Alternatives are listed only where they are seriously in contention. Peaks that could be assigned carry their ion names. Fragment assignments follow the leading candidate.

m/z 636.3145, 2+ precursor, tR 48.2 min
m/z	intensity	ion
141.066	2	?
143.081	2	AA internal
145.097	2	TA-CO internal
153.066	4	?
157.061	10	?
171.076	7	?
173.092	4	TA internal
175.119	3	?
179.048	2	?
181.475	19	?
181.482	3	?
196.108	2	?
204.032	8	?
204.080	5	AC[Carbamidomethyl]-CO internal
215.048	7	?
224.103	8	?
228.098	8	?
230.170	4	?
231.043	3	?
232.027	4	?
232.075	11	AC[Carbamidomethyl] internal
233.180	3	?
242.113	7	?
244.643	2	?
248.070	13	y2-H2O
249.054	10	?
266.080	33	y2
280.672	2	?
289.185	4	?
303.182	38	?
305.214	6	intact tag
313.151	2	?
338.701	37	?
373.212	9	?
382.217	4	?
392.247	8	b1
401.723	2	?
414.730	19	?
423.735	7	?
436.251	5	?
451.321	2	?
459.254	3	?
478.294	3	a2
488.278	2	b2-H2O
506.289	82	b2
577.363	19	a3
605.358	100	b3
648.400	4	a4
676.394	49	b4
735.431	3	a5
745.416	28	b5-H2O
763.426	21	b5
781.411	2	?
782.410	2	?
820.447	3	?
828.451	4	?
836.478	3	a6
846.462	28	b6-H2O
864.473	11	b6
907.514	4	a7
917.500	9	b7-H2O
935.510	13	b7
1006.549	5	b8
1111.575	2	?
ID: [TMTpro]-SNVASTAAC[Carbamidomethyl]S 0.99
Modified residues: a TMTpro tag on the N-terminus and carbamidomethylation on C9
Formula: C44[13C]7H87N13[15N]2O20S
Theoretical neutral mass: 1270.6148 Da
Mass error: -0.3 ppm
Intensity explained: 64%
Backbone bonds with an ion: 8 of 9
Organism: Mus musculus
Neutral mass: 1270.614 Da
Order not fixed by the main ion series: C9-S10

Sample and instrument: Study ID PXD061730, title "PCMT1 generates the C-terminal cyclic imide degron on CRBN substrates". Species listed for the study: Homo sapiens and Mus musculus. Sample details: run type: fraction series; material: hippocampus; tmt channels: wild type and Crbn knockout mice (4 each); fraction: 14. Digestion protease: trypsin. Peptides were fragmented with HCD and the spectra were recorded on Orbitrap Eclipse.